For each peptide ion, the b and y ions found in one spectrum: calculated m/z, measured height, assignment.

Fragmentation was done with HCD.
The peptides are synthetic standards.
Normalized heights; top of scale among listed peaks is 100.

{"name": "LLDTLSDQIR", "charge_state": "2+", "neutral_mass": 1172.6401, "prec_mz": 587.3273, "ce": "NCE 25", "mz": [175.119,227.175,288.203,342.202,416.262,443.250,474.243,530.785,531.289,556.334,618.321,643.366,731.405,832.452,947.479,1060.563], "intensity": [5,45,3,19,5,17,2,5,12,8,61,1,23,24,100,7], "annotation": ["y1","b2","y2","b3","y3","b4","y8++","y9++","y4","b5","y5","b6","y6","y7","y8","y9"]}

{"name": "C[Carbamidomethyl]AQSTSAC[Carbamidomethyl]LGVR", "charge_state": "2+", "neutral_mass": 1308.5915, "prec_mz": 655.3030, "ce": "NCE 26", "mz": [175.119,232.075,274.187,331.209,360.134,444.293,447.166,539.769,548.213,575.288,604.324,635.245,675.361,706.282,762.393,863.440,866.313,950.472,979.397,1078.531,1135.487,1149.568], "intensity": [9,43,3,16,49,9,15,16,4,2,20,2,26,2,58,49,1,100,2,55,2,4], "annotation": ["y1","b2","y2","y3","b3","y4","b4","y10++","b5","y11++","y5","b6","y6","b7","y7","y8","b8","y9","b9","y10","b11","y11"]}

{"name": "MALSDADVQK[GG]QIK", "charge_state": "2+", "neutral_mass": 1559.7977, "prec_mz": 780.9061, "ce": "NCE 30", "mz": [147.113,203.085,260.197,316.169,388.255,403.201,518.228,522.296,579.809,589.265,623.325,630.393,679.867,704.292,715.386,758.452,803.360,857.520,972.547,1043.584,1158.611,1245.643,1358.727,1429.765], "intensity": [19,100,13,30,11,9,10,2,3,4,25,28,22,10,8,38,4,31,47,39,39,78,15,3], "annotation": ["y1","b2","y2","b3","y3","b4","b5","y8++","y9++","b6","y10++","y4","y11++","b7","y12++","y5","b8","y6","y7","y8","y9","y10","y11","y12"]}

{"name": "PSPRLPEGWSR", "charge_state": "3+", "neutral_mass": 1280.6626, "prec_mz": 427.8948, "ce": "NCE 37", "mz": [175.119,185.092,219.627,262.151,276.169,366.177,438.246,448.230,500.770,505.252,549.296,551.330,592.812,634.294,731.347,777.425,844.431], "intensity": [30,16,4,8,3,4,5,6,9,36,100,3,92,11,64,1,31], "annotation": ["y1","b2","b4++","y2","b5++","y6++","b4","y3","y8++","y4","y9++","b5","y10++","y5","y6","b7","y7"]}

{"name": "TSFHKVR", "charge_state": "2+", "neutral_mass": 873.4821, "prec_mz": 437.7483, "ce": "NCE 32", "mz": [175.119,189.087,270.174,274.187,343.708,387.224,402.282,473.214,539.341,601.309,686.410,700.378,773.442], "intensity": [32,21,91,25,64,56,79,6,100,6,61,2,17], "annotation": ["y1","b2","y4++","y2","y5++","y6++","y3","b4","y4","b5","y5","b6","y6"]}